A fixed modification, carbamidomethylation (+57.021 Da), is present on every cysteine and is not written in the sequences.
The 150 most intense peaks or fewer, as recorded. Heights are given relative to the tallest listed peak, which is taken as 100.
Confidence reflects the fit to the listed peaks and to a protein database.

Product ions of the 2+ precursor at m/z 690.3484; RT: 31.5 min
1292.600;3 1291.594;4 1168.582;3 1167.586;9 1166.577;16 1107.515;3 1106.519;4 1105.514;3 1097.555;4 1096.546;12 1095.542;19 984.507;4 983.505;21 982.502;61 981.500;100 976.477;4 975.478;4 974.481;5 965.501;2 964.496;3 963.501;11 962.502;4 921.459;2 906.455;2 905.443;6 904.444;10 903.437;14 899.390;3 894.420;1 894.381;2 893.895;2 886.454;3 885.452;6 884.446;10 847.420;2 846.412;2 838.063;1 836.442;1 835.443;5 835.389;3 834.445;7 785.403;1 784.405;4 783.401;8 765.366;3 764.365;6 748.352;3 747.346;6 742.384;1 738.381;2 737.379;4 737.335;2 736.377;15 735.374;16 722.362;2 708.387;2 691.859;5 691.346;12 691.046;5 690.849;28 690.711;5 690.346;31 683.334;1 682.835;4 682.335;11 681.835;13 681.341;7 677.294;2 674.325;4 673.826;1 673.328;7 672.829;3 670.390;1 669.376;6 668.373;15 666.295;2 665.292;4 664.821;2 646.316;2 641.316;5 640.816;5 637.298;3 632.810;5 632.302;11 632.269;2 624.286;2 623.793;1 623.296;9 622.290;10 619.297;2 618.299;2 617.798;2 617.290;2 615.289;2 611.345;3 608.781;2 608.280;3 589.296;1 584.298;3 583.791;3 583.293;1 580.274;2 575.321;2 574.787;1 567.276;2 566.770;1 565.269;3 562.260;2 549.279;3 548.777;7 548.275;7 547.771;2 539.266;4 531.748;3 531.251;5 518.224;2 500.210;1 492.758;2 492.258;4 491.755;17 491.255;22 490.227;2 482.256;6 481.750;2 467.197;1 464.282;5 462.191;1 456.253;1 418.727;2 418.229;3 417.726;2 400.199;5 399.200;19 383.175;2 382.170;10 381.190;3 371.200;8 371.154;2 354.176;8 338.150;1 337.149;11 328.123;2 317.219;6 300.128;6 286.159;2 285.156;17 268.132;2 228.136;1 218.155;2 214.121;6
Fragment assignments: 317.22 y3 +VAK, 464.28 y4 +F, 611.35 y5 +F, 668.37 y6 +G, 783.40 y7 +D, 884.45 y8 +T, 981.50 y9 +P, 491.26 y9 2+, 1095.54 y10 +N, 548.28 y10 2+, 1166.58 y11 +A, 583.79 y11 2+, 640.82 y12 2+ +N, 214.12 b2 +VN, 285.16 b3 +A, 399.20 b4 +N, 963.50 y9-H2O, 482.26 y9-H2O 2+, 539.27 y10-H2O 2+, 574.79 y11-H2O 2+, 632.30 y12-NH3 2+, 268.13 b3-NH3, 381.19 b4-H2O, 382.17 b4-NH3, 580.27 b6-NH3, 899.39 b9-NH3, 371.20 a4, 681.34 precursor-H2O 2+, 681.84 precursor-NH3 2+, 690.35 precursor 2+, 300.13 internal NAN, 371.15 internal PTDG, 518.22 internal PTDGF, 665.29 internal PTDGFF, 286.16 b3 isotope, 383.18 b4-NH3 isotope, 491.76 y9 2+ isotope, 492.26 y9 2+ 2nd isotope, 492.76 y9 2+ 3rd isotope, 548.78 y10 2+ isotope, 549.28 y10 2+ 2nd isotope, 584.30 y11 2+ isotope, 641.32 y12 2+ isotope, 666.30 internal PTDGFF isotope, 669.38 y6 isotope, 682.34 precursor-NH3 2+ isotope, 682.84 precursor-NH3 2+ 2nd isotope, 683.33 precursor-NH3 2+ 3rd isotope, 690.85 precursor 2+ isotope, 691.35 precursor 2+ 2nd isotope, 784.41 y7 isotope, 785.40 y7 2nd isotope, 885.45 y8 isotope, 886.45 y8 2nd isotope, 964.50 y9-H2O isotope, 965.50 y9-H2O 2nd isotope, 982.50 y9 isotope, 983.51 y9 2nd isotope, 984.51 y9 3rd isotope, 1096.55 y10 isotope, 1097.56 y10 2nd isotope, 1167.59 y11 isotope, 1168.58 y11 2nd isotope
Call: VNANPTDGFFVAK (confident, 99%)
Modified residues: none
Error: -4.2 ppm
Matched intensity: 67%
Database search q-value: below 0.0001
Precursor neutral mass: 1378.682 Da
Order taken from the database: V11-K13
Likely interfering peptide: LHANEGIVQMAGVEDNLEK, 3+, precursor 689.67. Ions: 565.27 b5, 622.29 b6, 735.37 b7, 747.35 y6, 834.45 b8, 846.41 y7, 903.44 y8, 962.50 b9, 974.48 y9, 1105.51 y10

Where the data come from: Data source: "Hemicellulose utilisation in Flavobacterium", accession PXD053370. In terms of species, the sample is from Flavobacterium sp. F52. Conditions of this sample: material: whole cells; medium: minimal A medium with glucose. Enzyme: trypsin. Data acquired on Orbitrap Fusion.